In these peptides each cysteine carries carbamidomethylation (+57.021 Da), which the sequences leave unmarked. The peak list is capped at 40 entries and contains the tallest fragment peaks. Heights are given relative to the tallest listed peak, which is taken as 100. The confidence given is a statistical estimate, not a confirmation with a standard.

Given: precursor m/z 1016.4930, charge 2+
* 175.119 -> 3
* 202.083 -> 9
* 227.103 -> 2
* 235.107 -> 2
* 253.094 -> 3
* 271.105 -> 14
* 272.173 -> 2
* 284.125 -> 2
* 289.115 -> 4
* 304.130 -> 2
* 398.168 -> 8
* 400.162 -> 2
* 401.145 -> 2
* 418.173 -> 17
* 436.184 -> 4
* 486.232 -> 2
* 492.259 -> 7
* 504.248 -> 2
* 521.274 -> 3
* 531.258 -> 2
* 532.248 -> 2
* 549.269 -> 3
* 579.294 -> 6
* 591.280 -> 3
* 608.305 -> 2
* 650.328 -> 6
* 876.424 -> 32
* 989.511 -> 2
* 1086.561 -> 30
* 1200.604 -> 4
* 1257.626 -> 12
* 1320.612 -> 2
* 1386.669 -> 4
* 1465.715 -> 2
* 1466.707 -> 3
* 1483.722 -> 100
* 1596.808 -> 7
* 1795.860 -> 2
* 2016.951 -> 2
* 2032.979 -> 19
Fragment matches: 175.119 is y1 +R; 492.259 is y4 +PYG; 579.294 is y5 +S; 650.328 is y6 +A; 876.424 is y8 +PE; 989.511 is y9 +L; 1086.561 is y10 +P; 1200.604 is y11 +N; 1257.626 is y12 +G; 1386.669 is y13 +E; 1483.722 is y14 +P; 1596.808 is y15 +L; 202.083 is b2 +NS; 289.115 is b3 +S; 436.184 is b4 +F; 549.269 is b5 +L; 1465.715 is y14-H2O; 1466.707 is y14-NH3; 271.105 is b3-H2O; 418.173 is b4-H2O; 531.258 is b5-H2O; 521.274 is a5; 227.103 is internal PE; 235.107 is internal SF; 284.125 is internal PEG; 398.168 is internal PEGN; 608.305 is internal PEGNPL
ID: NSSFLPEGNPLPEASPYGR
Assignment confidence: 99%
Elemental formula: C90H134N24O30
Calculated mass: 2030.9698 Da
Bonds covered: 14 of 18
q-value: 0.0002
Protein match: Transketolase (tkt, A0ABY3Z9W4)
Protein positions: 409-427
Order not shown by the fragments: N1-S2, P12-E13, P16-G18

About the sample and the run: The analysed material came from Streptomyces rimosus subsp. rimosus. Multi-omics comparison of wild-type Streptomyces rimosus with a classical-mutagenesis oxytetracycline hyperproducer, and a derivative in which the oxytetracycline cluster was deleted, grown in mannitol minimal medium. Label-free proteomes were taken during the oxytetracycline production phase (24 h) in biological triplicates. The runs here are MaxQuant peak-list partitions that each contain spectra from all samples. The sample: material: cells. Peptides were generated by digestion with trypsin. For these measurements the instrument was Q Exactive HF. Where isotope peaks gave a fragment's charge, it was converted to its singly charged m/z.